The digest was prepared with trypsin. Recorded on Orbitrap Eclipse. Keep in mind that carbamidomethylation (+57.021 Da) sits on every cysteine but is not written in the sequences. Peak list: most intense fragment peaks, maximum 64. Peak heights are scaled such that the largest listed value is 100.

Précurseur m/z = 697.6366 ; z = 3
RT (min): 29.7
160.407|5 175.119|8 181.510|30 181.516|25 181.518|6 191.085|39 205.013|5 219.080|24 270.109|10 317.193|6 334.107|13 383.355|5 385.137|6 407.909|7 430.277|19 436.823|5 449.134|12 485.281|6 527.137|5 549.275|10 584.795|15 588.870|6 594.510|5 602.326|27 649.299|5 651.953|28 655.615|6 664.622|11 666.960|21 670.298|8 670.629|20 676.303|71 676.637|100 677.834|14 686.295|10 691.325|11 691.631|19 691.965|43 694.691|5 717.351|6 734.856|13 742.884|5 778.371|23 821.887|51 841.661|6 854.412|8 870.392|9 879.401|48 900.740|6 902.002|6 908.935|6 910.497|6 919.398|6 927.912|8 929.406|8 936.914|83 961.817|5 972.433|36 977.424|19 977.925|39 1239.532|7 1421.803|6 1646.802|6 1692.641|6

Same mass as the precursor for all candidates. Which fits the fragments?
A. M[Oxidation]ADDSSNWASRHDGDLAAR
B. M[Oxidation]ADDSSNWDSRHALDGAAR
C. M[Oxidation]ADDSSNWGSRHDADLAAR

Selected: A, M[Oxidation]ADDSSNWASRHDGDLAAR.

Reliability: 0.99
Peak labels: 175.119 = y1, 317.193 = y3, 430.277 = y4, 602.326 = y6, 717.351 = y7, 854.412 = y8, 549.275 = y10++, 584.795 = y11++, 677.834 = y12++, 734.856 = y13++, 778.371 = y14++, 821.887 = y15++, 879.401 = y16++, 936.914 = y17++, 972.433 = y18++, 219.080 = b2, 334.107 = b3, 449.134 = b4, 870.392 = y16-H2O++, 927.912 = y17-H2O++, 270.109 = b3-CH4SO, 385.137 = b4-CH4SO, 191.085 = a2, 676.303 = precursor-CH4SO+++, 691.631 = precursor-H2O+++, 691.965 = precursor-NH3+++, 676.637 = precursor-CH4SO+++ iso1